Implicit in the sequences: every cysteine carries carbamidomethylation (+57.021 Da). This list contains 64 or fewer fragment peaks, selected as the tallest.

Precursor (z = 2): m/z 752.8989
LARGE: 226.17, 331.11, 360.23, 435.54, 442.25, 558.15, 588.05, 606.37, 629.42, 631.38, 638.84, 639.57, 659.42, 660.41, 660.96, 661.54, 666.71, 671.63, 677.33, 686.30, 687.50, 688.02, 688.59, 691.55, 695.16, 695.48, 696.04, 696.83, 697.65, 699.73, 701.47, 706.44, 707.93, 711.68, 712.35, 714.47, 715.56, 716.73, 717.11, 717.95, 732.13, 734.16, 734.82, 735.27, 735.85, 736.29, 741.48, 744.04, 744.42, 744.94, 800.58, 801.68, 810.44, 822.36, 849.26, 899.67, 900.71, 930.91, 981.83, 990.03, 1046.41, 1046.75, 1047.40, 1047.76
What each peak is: 360.23 y3 | 629.42 y6 | 686.30 y7 | 800.58 y8 | 899.67 y9 | 1046.75 y10 | 588.05 y11++ | 638.84 y12++ | 695.48 y13++ | 331.11 b3 | 606.37 b5 | 442.25 b4-NH3 | 744.04 precursor-H2O++ | 801.68 y8 isotope | 900.71 y9 isotope
First choice: DNTKFVNGAVVGQR (0.99)
Molecular formula: C64H105N21O21 | Calculated mass: 1503.7794 Da | Precursor mass error: +2.6 ppm | Matched intensity: 31% | Bond coverage: 9 of 13 | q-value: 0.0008 | Precursor neutral mass: 1503.783 Da

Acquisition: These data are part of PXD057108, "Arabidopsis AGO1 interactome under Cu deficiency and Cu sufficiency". Biological source: Arabidopsis thaliana. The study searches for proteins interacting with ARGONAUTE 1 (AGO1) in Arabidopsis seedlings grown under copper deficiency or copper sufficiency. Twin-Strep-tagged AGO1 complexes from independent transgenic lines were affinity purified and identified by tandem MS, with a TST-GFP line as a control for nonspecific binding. Recorded for this sample: strain: Col-0; material: seedlings; time: 12 days growth; extract: Strep-Tactin affinity purification of TST-AGO1 complexes. Proteins were digested with trypsin. Run on Orbitrap Fusion, fragmented with CID. Fragment tolerance: 0.5 m/z.